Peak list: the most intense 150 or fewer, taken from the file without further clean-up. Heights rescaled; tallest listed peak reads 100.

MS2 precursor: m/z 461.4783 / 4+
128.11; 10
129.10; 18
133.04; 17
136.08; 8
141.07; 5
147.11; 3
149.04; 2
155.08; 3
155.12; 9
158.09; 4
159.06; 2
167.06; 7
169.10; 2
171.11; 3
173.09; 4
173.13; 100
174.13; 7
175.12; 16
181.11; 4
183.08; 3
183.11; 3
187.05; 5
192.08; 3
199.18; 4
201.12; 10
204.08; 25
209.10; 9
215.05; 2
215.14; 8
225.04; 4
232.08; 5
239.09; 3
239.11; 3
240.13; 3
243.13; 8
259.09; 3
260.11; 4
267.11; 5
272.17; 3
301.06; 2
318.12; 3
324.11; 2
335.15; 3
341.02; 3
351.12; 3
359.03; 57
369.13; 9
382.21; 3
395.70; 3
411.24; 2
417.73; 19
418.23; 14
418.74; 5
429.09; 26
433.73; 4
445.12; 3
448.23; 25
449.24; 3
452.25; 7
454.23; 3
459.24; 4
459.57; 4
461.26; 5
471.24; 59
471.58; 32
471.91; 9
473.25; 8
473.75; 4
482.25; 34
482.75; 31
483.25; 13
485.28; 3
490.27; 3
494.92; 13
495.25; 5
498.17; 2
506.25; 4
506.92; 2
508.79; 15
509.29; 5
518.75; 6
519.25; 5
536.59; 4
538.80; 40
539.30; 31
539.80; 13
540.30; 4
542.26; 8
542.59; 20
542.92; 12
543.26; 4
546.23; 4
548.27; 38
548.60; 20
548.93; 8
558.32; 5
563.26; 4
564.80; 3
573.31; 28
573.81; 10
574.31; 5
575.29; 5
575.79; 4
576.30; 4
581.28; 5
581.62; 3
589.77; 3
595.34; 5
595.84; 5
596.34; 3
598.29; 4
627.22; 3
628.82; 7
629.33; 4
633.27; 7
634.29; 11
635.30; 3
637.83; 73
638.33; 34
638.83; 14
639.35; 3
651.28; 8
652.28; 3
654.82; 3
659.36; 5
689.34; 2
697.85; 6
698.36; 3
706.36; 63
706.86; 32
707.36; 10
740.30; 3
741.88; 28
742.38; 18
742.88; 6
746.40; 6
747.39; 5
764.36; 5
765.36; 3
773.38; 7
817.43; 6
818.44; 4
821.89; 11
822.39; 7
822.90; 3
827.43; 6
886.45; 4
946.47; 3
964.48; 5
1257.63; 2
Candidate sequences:
1) TVC(+57.02)AHEELLRADLC(+57.02)R: 0.99
Mods: carbamidomethylation on C3 and carbamidomethylation on C14
Molecular formula: C75H127N25O25S2
Calculated monoisotopic mass: 1841.8876 Da
Precursor mass error: -1.9 ppm
Protein: Microfibrillar-associated protein 2 (MFAP2, P55001)
Protein positions: 140-154
Protein's organism: Homo sapiens
Precursor neutral mass: 1841.884 Da
Order not fixed by the main ion series: none
Peak assignments:
| m/z | ion |
|---|---|
| 133.04 | imm C(cam) |
| 158.09 | y1-NH3 |
| 173.13 | a2 |
| 174.13 | a2 iso1 |
| 175.12 | y1 |
| 181.11 | int. AH-CO |
| 183.11 | b2-H2O |
| 201.12 | b2 |
| 204.08 | int. C(+57.02)A-CO |
| 209.10 | int. AH |
| 215.14 | int. EL-CO |
| 232.08 | int. C(+57.02)A |
| 239.11 | int. HE-CO |
| 243.13 | int. EL |
| 259.09 | int. EE |
| 260.11 | int. VC(+57.02) |
| 267.11 | int. HE |
| 318.12 | y2-NH3 |
| 335.15 | y2 |
| 369.13 | int. C(+57.02)AH |
| 395.70 | y6^2 |
| 448.23 | y3 |
| 449.24 | y3 iso1 |
| 452.25 | y7^2 |
| 471.24 | y11^3 |
| 471.58 | y11^3 iso1 |
| 471.91 | y11^3 iso2 |
| 494.92 | y12^3 |
| 495.25 | y12^3 iso1 |
| 498.17 | int. C(+57.02)AHE |
| 508.79 | y8^2 |
| 509.29 | y8^2 iso1 |
| 546.23 | y4-NH3 |
| 548.27 | y13^3 |
| 548.60 | y13^3 iso1 |
| 548.93 | y13^3 iso2 |
| 563.26 | y4 |
| 564.80 | y9-NH3^2 |
| 573.31 | y9^2 |
| 573.81 | y9^2 iso1 |
| 574.31 | y9^2 iso2 |
| 581.28 | y14^3 |
| 581.62 | y14^3 iso1 |
| 628.82 | y10-H2O^2 |
| 629.33 | y10-H2O^2 iso1 |
| 634.29 | y5 |
| 635.30 | y5 iso1 |
| 637.83 | y10^2 |
| 638.33 | y10^2 iso1 |
| 638.83 | y10^2 iso2 |
| 697.85 | y11-NH3^2 |
| 706.36 | y11^2 |
| 706.86 | y11^2 iso1 |
| 707.36 | y11^2 iso2 |
| 741.88 | y12^2 |
| 742.38 | y12^2 iso1 |
| 742.88 | y12^2 iso2 |
| 773.38 | y6-NH3 |
| 821.89 | y13^2 |
| 822.39 | y13^2 iso1 |
| 822.90 | y13^2 iso2 |
| 886.45 | y7-NH3 |
| 1257.63 | y10-NH3 |

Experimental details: Sample origin: Homo sapiens. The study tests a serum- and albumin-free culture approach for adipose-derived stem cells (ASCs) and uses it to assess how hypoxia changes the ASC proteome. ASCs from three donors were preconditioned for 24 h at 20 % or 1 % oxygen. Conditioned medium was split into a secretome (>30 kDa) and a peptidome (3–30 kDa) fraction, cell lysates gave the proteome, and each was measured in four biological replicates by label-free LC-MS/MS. Recorded for this sample: strain: primary adipose-derived stem cells; medium: StemPro E8 serum- and albumin-free medium; time: 24 h preconditioning; method: nanoUPLC C18 reversed phase, Q Exactive Plus, positive mode, label-free. Proteins were cut into peptides with trypsin. Precursor fragmentation: HCD.